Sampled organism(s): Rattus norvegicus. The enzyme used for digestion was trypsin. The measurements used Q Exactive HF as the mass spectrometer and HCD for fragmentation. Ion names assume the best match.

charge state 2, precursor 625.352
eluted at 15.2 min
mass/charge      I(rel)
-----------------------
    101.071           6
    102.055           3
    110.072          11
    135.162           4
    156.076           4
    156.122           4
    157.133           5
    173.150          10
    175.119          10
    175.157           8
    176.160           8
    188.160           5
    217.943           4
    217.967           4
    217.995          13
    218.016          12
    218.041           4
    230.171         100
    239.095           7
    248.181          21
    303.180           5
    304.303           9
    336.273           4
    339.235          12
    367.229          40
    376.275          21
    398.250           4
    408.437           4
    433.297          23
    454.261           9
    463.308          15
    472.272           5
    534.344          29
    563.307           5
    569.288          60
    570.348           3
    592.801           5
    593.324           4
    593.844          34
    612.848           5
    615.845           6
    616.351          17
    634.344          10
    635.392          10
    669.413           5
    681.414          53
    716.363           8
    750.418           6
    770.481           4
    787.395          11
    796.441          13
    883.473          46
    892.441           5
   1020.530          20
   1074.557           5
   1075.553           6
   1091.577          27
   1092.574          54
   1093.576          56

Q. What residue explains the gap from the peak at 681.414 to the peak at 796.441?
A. The separation is 115.027, consistent with aspartate (D) at residue mass 115.027.

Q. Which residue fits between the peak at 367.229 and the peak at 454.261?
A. Gap 87.032: serine (S), residue mass 87.032.

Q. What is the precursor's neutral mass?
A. It is 1248.689 Da, since (m/z − 1.00728) × 2 gives that value.

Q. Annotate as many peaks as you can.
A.
  376.28 y1 +K(+229.16)
  463.31 y2 +S
  534.34 y3 +A
  681.41 y4 +F
  796.44 y5 +D
  883.47 y6 +S
  367.23 b1 +(+229.16)-H
  454.26 b2 +S
  569.29 b3 +D
  716.36 b4 +F
  787.40 b5 +A
  339.24 a1
  616.35 prec-18^2+
  110.07 imm H
  230.17 cleaved tag

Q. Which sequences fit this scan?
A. (+229.16)-HSDFASK(+229.16)
ID confidence: 0.99

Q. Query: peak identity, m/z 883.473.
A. m/z 883.473 corresponds to y6, i.e. the last 6 residues (SDFASK), charge 1+.

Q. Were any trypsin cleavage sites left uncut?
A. No.

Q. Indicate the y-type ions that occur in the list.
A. y1, y2, y3, y4, y5 and y6.

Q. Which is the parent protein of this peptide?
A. Vitamin D-binding protein (Gc, P04276), residues 445 to 451.